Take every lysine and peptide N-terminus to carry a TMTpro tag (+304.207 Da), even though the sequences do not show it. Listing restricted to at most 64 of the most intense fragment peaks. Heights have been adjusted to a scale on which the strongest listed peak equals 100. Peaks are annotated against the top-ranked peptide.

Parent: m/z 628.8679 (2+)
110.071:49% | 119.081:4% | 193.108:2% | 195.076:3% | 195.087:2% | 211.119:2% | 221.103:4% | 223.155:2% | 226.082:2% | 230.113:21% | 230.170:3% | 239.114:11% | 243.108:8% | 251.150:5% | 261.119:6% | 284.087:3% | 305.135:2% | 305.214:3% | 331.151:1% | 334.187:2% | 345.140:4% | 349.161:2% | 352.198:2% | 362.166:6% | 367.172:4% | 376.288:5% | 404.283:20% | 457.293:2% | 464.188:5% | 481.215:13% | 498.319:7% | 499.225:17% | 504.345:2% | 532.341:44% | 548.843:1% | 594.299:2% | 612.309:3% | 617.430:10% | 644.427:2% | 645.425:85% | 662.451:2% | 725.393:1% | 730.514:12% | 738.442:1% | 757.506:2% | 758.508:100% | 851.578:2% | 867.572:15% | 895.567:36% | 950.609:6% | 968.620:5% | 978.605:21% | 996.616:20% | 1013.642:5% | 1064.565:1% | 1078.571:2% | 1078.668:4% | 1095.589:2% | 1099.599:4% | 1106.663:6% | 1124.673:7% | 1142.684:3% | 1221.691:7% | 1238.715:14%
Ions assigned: y2 (261.119); y3 (362.166); y4 (499.225); y5 (612.309); y6 (725.393); b1 (404.283); b2 (532.341); b3 (645.425); b4 (758.508); b5 (895.567); b6 (996.616); b7 (1124.673); y2-18 (243.108); y3-17 (345.140); y4-18 (481.215); y5-18 (594.299); b6-18 (978.605); b7-18 (1106.663); a1 (376.288); a2 (504.345); a3 (617.430); a4 (730.514); a5 (867.572); a6 (968.620); internal HT-28 (211.119); internal HT-18 (221.103); internal LH-28 (223.155); internal TQ (230.113); internal HT (239.114); internal LH (251.150); internal LHT-18 (334.187); internal HTQ-18 (349.161); internal LHT (352.198); internal HTQ (367.172); imm(H) (110.071); tag ion (305.214)
Best hit: VQLLHTQN
How sure: 0.99
Mods: only the fixed ones
Formula: C49[13C]7H94N14[15N]2O16
Precursor mass error: +0.3 ppm
Backbone bonds with an ion: 7 of 7
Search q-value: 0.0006
Cleavage: one end was not made by the enzyme
Stretches of unproven order: none

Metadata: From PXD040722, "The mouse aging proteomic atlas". The origin of the sample is Mus musculus. Digestion: trypsin. MS/MS acquired on Orbitrap Fusion Lumos.